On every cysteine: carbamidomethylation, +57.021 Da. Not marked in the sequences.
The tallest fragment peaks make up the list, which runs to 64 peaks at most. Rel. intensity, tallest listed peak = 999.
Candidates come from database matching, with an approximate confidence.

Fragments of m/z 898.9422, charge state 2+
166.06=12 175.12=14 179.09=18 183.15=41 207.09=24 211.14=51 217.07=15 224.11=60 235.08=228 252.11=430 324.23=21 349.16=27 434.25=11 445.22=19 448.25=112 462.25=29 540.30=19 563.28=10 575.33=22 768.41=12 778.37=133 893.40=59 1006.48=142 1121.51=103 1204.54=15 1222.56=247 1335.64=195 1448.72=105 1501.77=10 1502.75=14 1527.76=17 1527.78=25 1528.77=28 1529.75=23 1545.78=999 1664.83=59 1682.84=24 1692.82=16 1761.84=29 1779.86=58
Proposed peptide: NHPLLTDLDNTDSVSR (confident, 99%)
Modified residues: none; Chemical formula: C74H121N23O29; Calculated monoisotopic mass: 1795.8701 Da; Precursor mass error: -0.1 ppm; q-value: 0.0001; Protein: Putative rRNA methyltransferase (LOC113506023, A0A7E5WV27); Residues: 520-535; Organism: Trichoplusia ni; Residues the ladder does not order: N10-T11, S13-S15
Fragment ions: 175.12 y1, 448.25 y4, 563.28 y5, 778.37 y7, 893.40 y8, 1006.48 y9, 1121.51 y10, 1222.56 y11, 1335.64 y12, 1448.72 y13, 1545.78 y14, 1682.84 y15, 252.11 b2, 349.16 b3, 462.25 b4, 575.33 b5, 1204.54 y11-H2O, 1527.76 y14-H2O, 1664.83 y15-H2O, 235.08 b2-NH3, 445.22 b4-NH3, 224.11 a2, 434.25 a4, 183.15 int(PL-CO), 211.14 int(PL), 324.23 int(PLL), 540.30 int(PLLTD), 1528.77 y14-H2O isotope

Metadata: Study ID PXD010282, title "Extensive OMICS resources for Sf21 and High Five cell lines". The study's record names Spodoptera frugiperda and Trichoplusia ni. Proteolysis was carried out with trypsin. These are deconvoluted peaks, so an ion of higher charge, the precursor included, can appear at its 1+ m/z.